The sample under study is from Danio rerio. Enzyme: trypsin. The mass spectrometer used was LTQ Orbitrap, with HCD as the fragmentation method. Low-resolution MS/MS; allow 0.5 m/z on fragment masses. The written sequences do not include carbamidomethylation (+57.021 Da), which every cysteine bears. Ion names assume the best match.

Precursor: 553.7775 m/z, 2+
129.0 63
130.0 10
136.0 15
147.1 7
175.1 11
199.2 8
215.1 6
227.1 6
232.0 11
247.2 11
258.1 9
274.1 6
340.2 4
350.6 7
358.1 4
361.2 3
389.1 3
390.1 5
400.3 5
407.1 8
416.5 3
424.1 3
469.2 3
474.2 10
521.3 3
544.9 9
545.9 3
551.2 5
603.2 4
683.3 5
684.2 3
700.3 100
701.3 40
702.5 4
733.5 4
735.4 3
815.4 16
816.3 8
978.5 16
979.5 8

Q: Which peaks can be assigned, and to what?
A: y1+ 175.1 | y2+ 232.0 | y3+ 361.2 | y4+ 474.2 | y5+ 603.2 | y6+ 700.3 | y6++ 350.6 | y7+ 815.4 | y8+ 978.5 | b3+ 407.1 | y2-NH3+ 215.1 | y6-NH3+ 683.3 | b2-H2O+ 274.1 | b3-H2O+ 389.1 | b3-NH3+ 390.1 | p-H2O++ 544.9 | imm. Y 136.0 | y6-NH3+ M+1 684.2 | y6+ M+1 701.3 | y7+ M+1 816.3 | y8+ M+1 979.5

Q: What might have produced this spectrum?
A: KYDPELEGR
Posterior probability: 0.99

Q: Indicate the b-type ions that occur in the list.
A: b3.

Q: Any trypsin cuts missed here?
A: Count: 1. Location: after K1.